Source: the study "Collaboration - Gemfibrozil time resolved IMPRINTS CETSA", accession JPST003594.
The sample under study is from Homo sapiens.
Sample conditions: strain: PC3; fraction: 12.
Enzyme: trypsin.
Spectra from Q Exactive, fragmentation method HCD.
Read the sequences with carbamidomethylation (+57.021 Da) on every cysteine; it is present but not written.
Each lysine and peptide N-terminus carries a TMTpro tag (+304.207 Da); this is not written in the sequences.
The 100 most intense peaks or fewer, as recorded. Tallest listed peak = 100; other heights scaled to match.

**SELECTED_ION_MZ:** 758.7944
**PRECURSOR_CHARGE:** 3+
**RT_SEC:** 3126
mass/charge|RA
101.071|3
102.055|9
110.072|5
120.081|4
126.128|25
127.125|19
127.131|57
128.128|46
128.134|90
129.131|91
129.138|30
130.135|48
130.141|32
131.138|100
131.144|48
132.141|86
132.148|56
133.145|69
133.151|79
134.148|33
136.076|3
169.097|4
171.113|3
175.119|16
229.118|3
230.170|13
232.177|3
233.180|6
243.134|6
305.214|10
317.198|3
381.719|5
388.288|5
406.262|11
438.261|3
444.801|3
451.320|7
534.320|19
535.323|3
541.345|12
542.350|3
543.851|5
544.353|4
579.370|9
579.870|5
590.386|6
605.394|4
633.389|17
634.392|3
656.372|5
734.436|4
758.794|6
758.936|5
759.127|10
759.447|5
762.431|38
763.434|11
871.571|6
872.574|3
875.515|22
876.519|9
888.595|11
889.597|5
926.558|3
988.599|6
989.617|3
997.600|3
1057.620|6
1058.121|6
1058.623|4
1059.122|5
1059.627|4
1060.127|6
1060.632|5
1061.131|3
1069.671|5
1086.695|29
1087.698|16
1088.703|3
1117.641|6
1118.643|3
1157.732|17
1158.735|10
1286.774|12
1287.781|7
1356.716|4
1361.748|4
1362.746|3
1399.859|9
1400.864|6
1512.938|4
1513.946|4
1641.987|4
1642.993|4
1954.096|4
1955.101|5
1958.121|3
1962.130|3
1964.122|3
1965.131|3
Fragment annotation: y1 at 175.119, y5 at 888.595, y5^2+ at 444.801, y7 at 1086.695, y7^2+ at 543.851, y8 at 1157.732, y8^2+ at 579.370, y9 at 1286.774, y10 at 1399.859, y11 at 1512.938, y12 at 1641.987, b1 at 406.262, b2 at 534.320, b3 at 633.389, b4 at 762.431, b5 at 875.515, b6 at 988.599, b7 at 1117.641, y5-NH3 at 871.571, y7-NH3 at 1069.671, a3 at 605.394, a4 at 734.436, prec^3+ at 758.794, int(AP) at 169.097, int(VE) at 229.118, int(EL) at 243.134, Imm-Q at 101.071, Imm-E at 102.055, whole tag at 305.214, tag reporter at 126.128, tag reporter at 127.125, tag reporter at 127.131, tag reporter at 128.128, tag reporter at 128.134, tag reporter at 129.131, tag reporter at 129.138, tag reporter at 130.135, tag reporter at 130.141, tag reporter at 131.138, tag reporter at 131.144, tag reporter at 132.141, tag reporter at 132.148, tag reporter at 133.145, tag reporter at 133.151, tag reporter at 134.148, b2 isotope at 535.323, y7^2+ isotope at 544.353, y8^2+ isotope at 579.870, b3 isotope at 634.392, prec^3+ isotope at 759.127, b4 isotope at 763.434, y5-NH3 isotope at 872.574, b5 isotope at 876.519, y5 isotope at 889.597, y7 isotope at 1087.698, y7 2nd isotope at 1088.703, b7 isotope at 1118.643, y8 isotope at 1158.735, y9 isotope at 1287.781, y10 isotope at 1400.864, y11 isotope at 1513.946, y12 isotope at 1642.993
First choice: TQVELLEAPTPALKR (99%)
Modifications: only the fixed ones
Monoisotopic mass: 2273.3604 Da
Precursor mass error: +0.4 ppm
Explained intensity: 88%
Backbone bonds with an ion: 10 of 14
Protein: Glycogen [starch] synthase, muscle (GYS1, P13807)
Species: Homo sapiens
Neutral mass: 2273.361 Da